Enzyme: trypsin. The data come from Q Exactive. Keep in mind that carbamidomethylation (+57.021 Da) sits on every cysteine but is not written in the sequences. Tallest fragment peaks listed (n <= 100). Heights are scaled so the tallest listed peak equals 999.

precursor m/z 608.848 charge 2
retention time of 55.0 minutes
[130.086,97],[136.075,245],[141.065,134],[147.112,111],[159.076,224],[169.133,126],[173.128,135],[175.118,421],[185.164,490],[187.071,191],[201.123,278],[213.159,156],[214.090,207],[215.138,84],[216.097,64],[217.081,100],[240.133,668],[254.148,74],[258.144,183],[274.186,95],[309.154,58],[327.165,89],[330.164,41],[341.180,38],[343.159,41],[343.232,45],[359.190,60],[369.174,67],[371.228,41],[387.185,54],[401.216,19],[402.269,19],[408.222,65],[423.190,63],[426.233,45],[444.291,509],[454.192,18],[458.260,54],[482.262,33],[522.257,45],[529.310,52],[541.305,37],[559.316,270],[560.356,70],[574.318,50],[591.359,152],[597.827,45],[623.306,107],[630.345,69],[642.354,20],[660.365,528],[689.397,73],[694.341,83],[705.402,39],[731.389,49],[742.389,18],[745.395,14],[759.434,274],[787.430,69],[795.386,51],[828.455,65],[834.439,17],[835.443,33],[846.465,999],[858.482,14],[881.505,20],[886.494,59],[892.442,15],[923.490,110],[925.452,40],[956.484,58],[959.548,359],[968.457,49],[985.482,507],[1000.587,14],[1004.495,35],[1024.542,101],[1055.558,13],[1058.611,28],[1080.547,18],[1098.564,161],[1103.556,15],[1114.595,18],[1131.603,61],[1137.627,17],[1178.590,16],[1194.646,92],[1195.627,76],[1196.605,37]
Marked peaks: 175.118: y(1), 274.186: y(2), 444.291: y(4), 559.316: y(5), 660.365: y(6), 759.434: y(7), 846.465: y(8), 959.548: y(9), 1058.611: y(10), 159.076: b(2), 258.144: b(3), 371.228: b(4), 458.260: b(5), 541.305: y(5)-H2O, 642.354: y(6)-H2O, 828.455: y(8)-H2O, 141.065: b(2)-H2O, 240.133: b(3)-H2O, 343.232: a(4), 173.128: int. TV-CO, 185.164: int. VI-CO, 201.123: int. TV, 213.159: int. VI, 217.081: int. TD, 387.185: int. TDGI
Peptide: GTVISVTDGIVR
Reliability: confident, 99%
Modifications: none
Elemental formula: C52H93N15O18
Monoisotopic mass: 1215.6823 Da
Backbone bonds with an ion: 9 of 11
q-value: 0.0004
Residues whose order the peaks leave open: G1-T2, G9-I10